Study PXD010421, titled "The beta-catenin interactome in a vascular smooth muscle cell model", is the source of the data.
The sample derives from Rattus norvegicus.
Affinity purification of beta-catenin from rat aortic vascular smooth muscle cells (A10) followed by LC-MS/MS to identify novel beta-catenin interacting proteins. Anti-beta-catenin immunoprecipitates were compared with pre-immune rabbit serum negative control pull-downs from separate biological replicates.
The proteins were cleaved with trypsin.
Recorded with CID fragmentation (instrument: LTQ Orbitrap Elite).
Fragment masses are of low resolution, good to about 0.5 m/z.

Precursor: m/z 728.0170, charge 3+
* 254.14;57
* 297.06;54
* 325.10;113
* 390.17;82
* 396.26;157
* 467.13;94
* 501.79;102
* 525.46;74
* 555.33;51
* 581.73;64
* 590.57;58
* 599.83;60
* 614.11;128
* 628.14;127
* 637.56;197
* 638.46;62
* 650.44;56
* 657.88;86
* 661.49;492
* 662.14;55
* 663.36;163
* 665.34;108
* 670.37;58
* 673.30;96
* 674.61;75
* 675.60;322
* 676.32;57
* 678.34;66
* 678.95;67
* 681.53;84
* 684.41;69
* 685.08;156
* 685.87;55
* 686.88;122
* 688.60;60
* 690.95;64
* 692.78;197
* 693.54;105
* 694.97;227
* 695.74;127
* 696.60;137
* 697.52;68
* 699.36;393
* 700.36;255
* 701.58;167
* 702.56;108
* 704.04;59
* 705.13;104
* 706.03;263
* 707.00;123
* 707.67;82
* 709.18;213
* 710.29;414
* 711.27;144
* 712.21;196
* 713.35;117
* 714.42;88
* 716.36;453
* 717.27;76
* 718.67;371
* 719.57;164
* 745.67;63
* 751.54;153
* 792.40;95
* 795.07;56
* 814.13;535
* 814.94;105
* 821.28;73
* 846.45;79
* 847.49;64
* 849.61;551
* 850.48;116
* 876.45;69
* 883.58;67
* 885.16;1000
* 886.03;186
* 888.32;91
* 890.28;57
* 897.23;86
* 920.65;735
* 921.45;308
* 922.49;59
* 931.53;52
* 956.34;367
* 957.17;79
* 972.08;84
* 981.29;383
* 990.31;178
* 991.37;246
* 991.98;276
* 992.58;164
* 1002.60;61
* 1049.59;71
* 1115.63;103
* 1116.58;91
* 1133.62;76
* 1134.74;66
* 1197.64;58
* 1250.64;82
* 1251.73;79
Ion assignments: [(254.14, "b(3)-H2O"), (325.10, "b(4)-H2O"), (390.17, "y(4)"), (396.26, "b(5)-H2O"), (467.13, "b(6)-H2O"), (581.73, "y(11)^2+"), (614.11, "y(18)^3+"), (661.49, "y(20)^3+"), (663.36, "y(7)"), (665.34, "a(8)"), (681.53, "y(13)^2+"), (686.88, "b(14)-H2O^2+"), (751.54, "b(15)-H2O^2+"), (792.40, "y(8)"), (814.13, "y(15)^2+"), (821.28, "b(9)"), (849.61, "y(16)^2+"), (885.16, "y(17)^2+"), (897.23, "b(18)^2+"), (920.65, "y(18)^2+"), (931.53, "b(10)-H2O"), (956.34, "y(19)^2+"), (990.31, "b(20)^2+"), (991.98, "y(20)^2+"), (1049.59, "y(10)"), (1133.62, "b(12)"), (1134.74, "b(12) iso1")]
Proposed peptides:
- EAAAAAAHQQALKEESGEGEKG, probability 0.99
Calculated mass: 2181.0298 Da
Mass error: -0.3 ppm
Protein's organism: Rattus norvegicus
Observed mass: 2181.029 Da
Order taken from the database: E1-A2, H8-Q9, Q10-A11, K13-E14, S16-E18, G19-E20, K21-G22